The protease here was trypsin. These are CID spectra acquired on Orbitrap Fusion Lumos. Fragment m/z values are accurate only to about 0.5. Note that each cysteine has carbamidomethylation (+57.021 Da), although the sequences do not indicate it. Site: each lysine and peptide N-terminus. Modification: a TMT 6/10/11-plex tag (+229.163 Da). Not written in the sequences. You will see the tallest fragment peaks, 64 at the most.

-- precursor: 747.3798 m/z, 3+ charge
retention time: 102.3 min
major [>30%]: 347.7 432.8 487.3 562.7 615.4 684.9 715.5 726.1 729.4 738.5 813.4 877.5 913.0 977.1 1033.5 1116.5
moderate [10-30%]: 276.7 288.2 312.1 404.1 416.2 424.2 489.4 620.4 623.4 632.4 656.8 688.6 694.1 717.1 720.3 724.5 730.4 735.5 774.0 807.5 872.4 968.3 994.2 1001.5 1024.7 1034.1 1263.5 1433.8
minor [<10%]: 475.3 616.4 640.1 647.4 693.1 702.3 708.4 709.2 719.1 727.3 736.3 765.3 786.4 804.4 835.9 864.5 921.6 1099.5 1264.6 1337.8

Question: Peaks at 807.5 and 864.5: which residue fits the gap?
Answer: Spacing 57.0 -> glycine (G), residue mass 57.0.

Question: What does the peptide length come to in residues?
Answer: 18 residues.

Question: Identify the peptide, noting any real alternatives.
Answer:
1) GHQAALGLM[+15.9949]DEQEQAQLR, very high

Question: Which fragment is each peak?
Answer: 276.7 (b3^2), 288.2 (y2), 312.1 (b4^2), 347.7 (b5^2), 404.1 (b6^2), 416.2 (y3), 424.2 (b2), 432.8 (b7^2), 487.3 (y4), 489.4 (b8^2), 562.7 (b9^2), 615.4 (y5), 616.4 (y5 iso1), 620.4 (b10^2), 623.4 (b4 or y10-H2O^2), 632.4 (y10^2), 684.9 (b11^2), 708.4 (y12-H2O^2), 727.3 (y6-NH3), 774.0 (y13^2), 804.4 (b13-H2O^2), 807.5 (b6), 813.4 (b13^2), 835.9 (y15-H2O^2), 864.5 (b7), 872.4 (y7), 877.5 (b14^2), 913.0 (b15^2), 977.1 (b16^2), 1001.5 (y8), 1024.7 (b17-H2O^2), 1033.5 (b17^2), 1099.5 (y9-NH3), 1116.5 (y9), 1263.5 (y10), 1264.6 (y10 iso1), 1433.8 (y12)

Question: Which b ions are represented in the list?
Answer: b2, b3, b4, b5, b6, b7, b8, b9, b10, b11, b13, b14, b15, b16 and b17.

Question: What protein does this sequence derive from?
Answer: Secernin-2 (Scrn2, Q6AYR8), residues 361 to 378.

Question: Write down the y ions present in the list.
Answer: y2, y3, y4, y5, y7, y8, y9, y10, y12 and y13.

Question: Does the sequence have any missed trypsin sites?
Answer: It has none.